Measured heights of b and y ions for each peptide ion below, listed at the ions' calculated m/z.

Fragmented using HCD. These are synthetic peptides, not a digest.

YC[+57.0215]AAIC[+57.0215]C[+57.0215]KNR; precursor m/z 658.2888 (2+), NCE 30
- 992.476 (9999) <y8>
- 737.318 (7270) <y5>
- 850.402 (6635) <y6>
- 921.439 (6269) <y7>
- 576.757 (5566) <y9++>
- 324.101 (4069) <b2>
- 395.138 (3481) <b3>
- 496.742 (2815) <y8++>
- 466.175 (2440) <b4>
- 461.223 (1108) <y7++>
- 289.162 (1088) <y2>
- 1152.507 (800) <y9>
- 175.119 (780) <y1>

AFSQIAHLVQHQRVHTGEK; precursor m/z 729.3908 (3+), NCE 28
- 820.442 (9999) <y14++>
- 784.924 (6640) <y13++>
- 984.530 (5678) <y17++>
- 876.974 (4970) <b15++>
- 876.984 (4970) <y15++>
- 219.113 (2810) <b2>
- 147.113 (2505) <y1>
- 1020.530 (2407) <b18++>
- 868.468 (1745) <b8>
- 941.014 (1719) <y16++>
- 333.177 (1560) <y3>
- 306.145 (1352) <b3>
- 1318.698 (1339) <y11>

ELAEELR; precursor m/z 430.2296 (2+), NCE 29
- 617.325 (9999) <y5>
- 546.288 (5414) <y4>
- 417.246 (5405) <y3>
- 288.203 (2240) <y2>
- 175.119 (1645) <y1>
- 243.134 (879) <b2>
- 309.166 (461) <y5++>
- 730.409 (323) <y6>
- 443.214 (74) <b4>
- 365.708 (63) <y6++>

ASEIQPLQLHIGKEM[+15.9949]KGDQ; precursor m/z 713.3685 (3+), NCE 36
- 288.119 (9999) <b3>
- 805.422 (7162) <y14++>
- 908.414 (4465) <y8>
- 159.076 (3986) <b2>
- 447.220 (3315) <y4>
- 401.203 (2646) <b4>
- 1158.557 (2295) <y10>
- 1021.498 (2108) <y9>
- 147.076 (1864) <y1>
- 756.896 (1096) <y13++>
- 594.255 (1030) <y5>
- 579.782 (966) <y10++>
- 1271.641 (840) <y11>
- 636.324 (825) <y11++>
- 723.298 (605) <y6>
- 851.393 (600) <y7>
- 262.103 (446) <y2>
- 529.262 (431) <b5>
- 511.253 (386) <y9++>
- 319.125 (369) <y3>
- 1609.837 (343) <y14>
- 454.711 (337) <y8++>
- 925.993 (236) <y16++>

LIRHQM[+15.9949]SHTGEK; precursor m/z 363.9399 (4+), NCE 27
- 447.223 (9999) <y11+++>
- 434.225 (6562) <y4>
- 147.113 (6479) <y1>
- 333.177 (6235) <y3>
- 409.528 (5063) <y10+++>
- 436.216 (4030) <b11+++>
- 520.335 (2876) <b4>
- 393.201 (2759) <b10+++>
- 260.671 (2744) <b4++>
- 383.277 (1097) <b3>
- 658.315 (1094) <y6>
- 324.701 (895) <b5++>
- 276.155 (845) <y2>
- 217.616 (790) <y4++>
- 357.494 (729) <y9+++>

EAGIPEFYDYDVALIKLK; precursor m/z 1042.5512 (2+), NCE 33
- 258.108 (9999) <b3>
- 857.459 (4655) <y14++>
- 1713.910 (3354) <y14>
- 388.292 (2481) <y3>
- 1062.656 (1855) <y9>
- 1340.746 (1825) <y11>
- 685.497 (1721) <y6>
- 260.197 (1506) <y2>
- 201.087 (1452) <b2>
- 1177.683 (1448) <y10>
- 784.565 (1444) <y7>
- 1487.814 (1343) <y12>
- 501.376 (1232) <y4>
- 899.592 (670) <y8>
- 371.193 (611) <b4>
- 614.460 (581) <y5>
- 147.113 (438) <y1>

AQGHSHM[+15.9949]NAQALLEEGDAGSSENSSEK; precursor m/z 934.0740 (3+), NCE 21
- 631.788 (9999) <b12++>
- 938.916 (9174) <b18++>
- 817.373 (8759) <b15++>
- 752.852 (8485) <b14++>
- 688.330 (8398) <b13++>
- 924.391 (7011) <y9>
- 1167.476 (5200) <y12>
- 575.246 (4770) <b11++>
- 903.397 (4719) <b17++>
- 1425.561 (3176) <y14>
- 1296.519 (3022) <y13>
- 967.427 (2929) <b19++>
- 995.428 (2629) <y10>
- 845.884 (2607) <b16++>
- 1110.455 (2368) <y11>
- 867.369 (1937) <y8>
- 1538.645 (1831) <y15>
- 1010.943 (1767) <b20++>
- 780.337 (1334) <y7>
- 539.728 (1266) <b10++>
- 1176.001 (903) <b23++>
- 1219.517 (903) <b24++>
- 1262.569 (846) <b12>
- 925.916 (815) <y18++>
- 1118.980 (792) <b22++>
- 1327.555 (758) <b26++>
- 693.305 (589) <y6>
- 648.763 (576) <y13++>
- 618.274 (567) <b6>
- 1263.033 (516) <b25++>
- 450.219 (509) <y4>
- 826.368 (499) <y16++>
- 564.262 (494) <y5>
- 363.187 (477) <y3>
- 950.390 (475) <b9>
- 1149.485 (462) <b11>
- 1078.448 (457) <b10>
- 394.183 (397) <b4>
- 147.113 (210) <y1>

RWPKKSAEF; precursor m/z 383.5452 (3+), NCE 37
- 166.086 (9999) <y1>
- 343.188 (5991) <b2>
- 568.335 (3725) <b4>
- 392.235 (1216) <b6++>
- 696.430 (1072) <b5>
- 427.753 (776) <b7++>
- 440.240 (709) <b3>
- 492.275 (568) <b8++>
- 348.719 (540) <b5++>
- 783.462 (308) <b6>

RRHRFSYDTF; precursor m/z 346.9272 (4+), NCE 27
- 373.525 (9999) <b8+++>
- 166.086 (2068) <y1>
- 559.784 (886) <b8++>
- 407.207 (824) <b9+++>
- 280.828 (583) <b6+++>
- 335.183 (551) <b7+++>

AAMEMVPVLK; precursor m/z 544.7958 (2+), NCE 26
- 815.470 (9999) <y7>
- 686.427 (9394) <y6>
- 456.318 (6410) <y4>
- 473.759 (6284) <y8++>
- 946.510 (4655) <y8>
- 555.386 (3293) <y5>
- 143.081 (1897) <b2>
- 274.122 (1307) <b3>
- 403.165 (1265) <b4>
- 147.113 (812) <y1>
- 260.197 (801) <y2>
- 534.205 (685) <b5>
- 633.273 (640) <b6>
- 1017.547 (326) <y9>
- 509.277 (288) <y9++>
- 408.238 (171) <y7++>
- 942.479 (98) <b9>
- 359.265 (92) <y3>
- 829.395 (78) <b8>
- 343.717 (51) <y6++>

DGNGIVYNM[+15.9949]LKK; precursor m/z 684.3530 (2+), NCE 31
- 911.502 (9999) <y7>
- 344.120 (7455) <b4>
- 812.433 (6132) <y6>
- 649.370 (1940) <y5>
- 457.204 (1512) <b5>
- 1081.607 (1418) <y9>
- 147.113 (1271) <y1>
- 541.307 (1138) <y9++>
- 275.208 (1070) <y2>
- 287.099 (1055) <b3>
- 1024.586 (989) <y8>
- 173.056 (973) <b2>
- 626.840 (863) <y11++>
- 598.329 (707) <y10++>
- 456.255 (701) <y7++>
- 556.273 (548) <b6>
- 388.292 (514) <y3>
- 535.327 (509) <y4>
- 512.797 (408) <y8++>
- 406.720 (127) <y6++>
- 980.414 (121) <b9>
- 1195.650 (81) <y10>
- 1093.498 (71) <b10>
- 1221.593 (51) <b11>